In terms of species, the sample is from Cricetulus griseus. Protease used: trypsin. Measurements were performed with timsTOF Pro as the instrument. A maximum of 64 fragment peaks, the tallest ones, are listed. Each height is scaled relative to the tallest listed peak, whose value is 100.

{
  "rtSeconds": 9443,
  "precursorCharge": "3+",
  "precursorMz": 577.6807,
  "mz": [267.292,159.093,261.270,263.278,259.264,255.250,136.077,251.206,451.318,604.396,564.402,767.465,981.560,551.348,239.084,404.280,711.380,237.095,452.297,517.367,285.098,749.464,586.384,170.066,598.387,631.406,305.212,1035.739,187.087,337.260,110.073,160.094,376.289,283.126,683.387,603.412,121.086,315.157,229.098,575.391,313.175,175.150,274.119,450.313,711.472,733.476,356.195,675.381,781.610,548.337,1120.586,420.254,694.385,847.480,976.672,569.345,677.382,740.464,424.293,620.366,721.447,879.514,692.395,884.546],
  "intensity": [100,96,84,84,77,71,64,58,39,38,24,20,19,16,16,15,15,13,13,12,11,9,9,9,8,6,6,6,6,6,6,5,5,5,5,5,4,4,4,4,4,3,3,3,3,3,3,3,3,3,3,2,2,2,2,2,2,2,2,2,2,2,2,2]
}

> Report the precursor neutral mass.
The calculation (m/z − 1.00728) × 3 returns 1730.020 Da.

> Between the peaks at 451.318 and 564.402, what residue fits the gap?
With a residue mass of 113.084, leucine or isoleucine (L/I) matches the gap of 113.084.

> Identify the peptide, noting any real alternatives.
[TMTpro]-VLSYVDWIK[TMTpro] (99%)

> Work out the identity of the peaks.
imm. Y (136.077); imm. W (159.093); tag ion (305.212); a1 (376.289); b1 (404.280); y1 (451.318); b2 (517.367); y2 (564.402); b3-H2O (586.384); b3 (604.396); b4-H2O (749.464); b4 (767.465); b6 (981.560)

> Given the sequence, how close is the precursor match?
The calculated value is m/z 577.6827, and the resulting error is -3.5 ppm.

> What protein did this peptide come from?
Complement C1r subcomponent-like protein (C1rl, A0A8C2LE47), residues 471 to 479 (other genes whose proteins hold it: 1).

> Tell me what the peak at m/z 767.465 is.
Ion: b4. m/z: 767.465. Corresponds to the first 4 residues (VLSY), charge 1+.

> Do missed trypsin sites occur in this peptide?
No.